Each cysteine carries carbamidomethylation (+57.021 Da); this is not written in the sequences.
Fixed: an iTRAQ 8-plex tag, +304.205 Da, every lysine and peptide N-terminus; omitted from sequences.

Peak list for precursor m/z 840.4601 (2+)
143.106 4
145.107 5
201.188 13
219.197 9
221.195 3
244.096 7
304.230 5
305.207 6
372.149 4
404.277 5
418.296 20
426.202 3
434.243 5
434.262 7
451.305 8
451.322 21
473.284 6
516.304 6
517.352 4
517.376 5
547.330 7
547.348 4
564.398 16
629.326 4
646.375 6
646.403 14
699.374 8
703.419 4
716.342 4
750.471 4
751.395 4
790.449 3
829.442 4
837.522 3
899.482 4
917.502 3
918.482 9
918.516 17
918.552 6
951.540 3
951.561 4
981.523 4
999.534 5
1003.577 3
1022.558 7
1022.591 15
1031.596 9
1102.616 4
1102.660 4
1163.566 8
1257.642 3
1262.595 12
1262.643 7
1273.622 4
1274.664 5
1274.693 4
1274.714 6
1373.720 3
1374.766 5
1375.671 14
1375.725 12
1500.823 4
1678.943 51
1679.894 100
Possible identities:
  LVEMGFPEAQVR (90%)
Modifications: only the fixed ones
Chemical formula: C68[13C]7H122N19[15N]O21S
Error: +2.2 ppm
Explained intensity: 12%
Backbone bonds with an ion: 5 of 11
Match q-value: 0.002
Peaks accounted for:
143.106 4 n/a
145.107 5 n/a
201.188 13 n/a
219.197 9 n/a
221.195 3 n/a
244.096 7 n/a
304.230 5 n/a
305.207 6 n/a
372.149 4 n/a
404.277 5 n/a
418.296 20 b1
426.202 3 n/a
434.243 5 n/a
434.262 7 n/a
451.305 8 n/a
451.322 21 n/a
473.284 6 y4
516.304 6 n/a
517.352 4 n/a
517.376 5 n/a
547.330 7 n/a
547.348 4 n/a
564.398 16 n/a
629.326 4 n/a
646.375 6 n/a
646.403 14 b3
699.374 8 y6
703.419 4 n/a
716.342 4 n/a
750.471 4 n/a
751.395 4 n/a
790.449 3 n/a
829.442 4 n/a
837.522 3 n/a
899.482 4 n/a
917.502 3 n/a
918.482 9 n/a
918.516 17 n/a
918.552 6 n/a
951.540 3 n/a
951.561 4 n/a
981.523 4 b6
999.534 5 n/a
1003.577 3 n/a
1022.558 7 n/a
1022.591 15 n/a
1031.596 9 n/a
1102.616 4 n/a
1102.660 4 n/a
1163.566 8 y10
1257.642 3 n/a
1262.595 12 n/a
1262.643 7 y11
1273.622 4 n/a
1274.664 5 n/a
1274.693 4 n/a
1274.714 6 n/a
1373.720 3 n/a
1374.766 5 n/a
1375.671 14 n/a
1375.725 12 n/a
1500.823 4 n/a
1678.943 51 n/a
1679.894 100 n/a

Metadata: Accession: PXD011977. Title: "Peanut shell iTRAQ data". The sample was obtained from Arachis hypogaea. Sample conditions: run type: fraction series; material: shell; extract: high-pH reversed-phase peptide fraction; itraq channels: mixed treatment conditions. Proteins were digested with trypsin. The experiment used TripleTOF 5600 as its mass spectrometer.